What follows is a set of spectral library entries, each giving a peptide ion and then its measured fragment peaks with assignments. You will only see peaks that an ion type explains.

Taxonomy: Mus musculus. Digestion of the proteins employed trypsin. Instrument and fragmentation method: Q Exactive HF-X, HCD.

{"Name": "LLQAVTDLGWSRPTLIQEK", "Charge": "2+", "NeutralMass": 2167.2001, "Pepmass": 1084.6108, "peaks": [[172.109, 0.065, "QA-CO internal"], [199.180, 0.324, "a2"], [200.103, 0.251, "QA internal"], [227.176, 0.258, "b2"], [242.150, 0.202, "LQ internal"], [258.146, 0.198, "y2-H2O"], [276.155, 0.226, "y2"], [299.172, 0.191, "QAV internal"], [313.186, 0.174, "LQA internal"], [355.234, 0.766, "b3"], [386.202, 0.284, "y3-H2O"], [387.187, 0.313, "y3-NH3"], [404.214, 0.358, "y3"], [412.255, 0.225, "LQAV internal"], [426.271, 0.863, "b4"], [497.347, 0.158, "a5"], [517.299, 0.248, "y4"], [525.340, 0.333, "b5"], [626.391, 0.072, "b6"], [630.391, 0.078, "y5"], [714.402, 0.218, "y12^2+"], [741.414, 0.239, "b7"], [822.444, 0.123, "y14^2+"], [828.486, 0.309, "y7"], [871.977, 0.135, "y15^2+"], [907.494, 0.204, "y16^2+"], [963.011, 0.232, "y17-NH3^2+"], [971.526, 0.426, "y17^2+"], [1240.662, 0.066, "y10-NH3"], [1257.700, 0.247, "y10"], [1297.676, 0.085, "y11-NH3"], [1314.717, 0.775, "y11"], [1340.733, 0.246, "b12"], [1427.798, 0.584, "y12"], [1538.849, 0.106, "b14"], [1542.832, 0.328, "y13"], [1626.855, 0.115, "y14-NH3"], [1643.875, 1.000, "y14"], [1651.905, 0.126, "b15"], [1742.947, 0.305, "y15"], [1765.009, 0.271, "b16"], [1813.995, 0.292, "y16"], [1893.081, 0.118, "b17"]]}
Match probability: 99%

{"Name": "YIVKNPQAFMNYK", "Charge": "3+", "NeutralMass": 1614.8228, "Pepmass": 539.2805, "peaks": [[120.081, 0.327, "imm(F)"], [129.102, 0.825, "y1-H2O"], [136.076, 1.000, "imm(Y)"], [226.118, 0.094, "PQ internal"], [228.171, 0.142, "VK internal"], [249.160, 0.532, "a2"], [277.155, 0.101, "b2"], [310.178, 0.054, "y2"], [342.213, 0.123, "VKN internal"], [424.218, 0.068, "y3"], [499.740, 0.040, "y8^2+"], [548.247, 0.095, "y9-NH3^2+"], [702.329, 0.083, "y5"], [773.365, 0.102, "y6"], [884.401, 0.043, "y7-NH3"], [998.479, 0.192, "y8"], [1112.518, 0.079, "y9"]]}
Match probability: 99%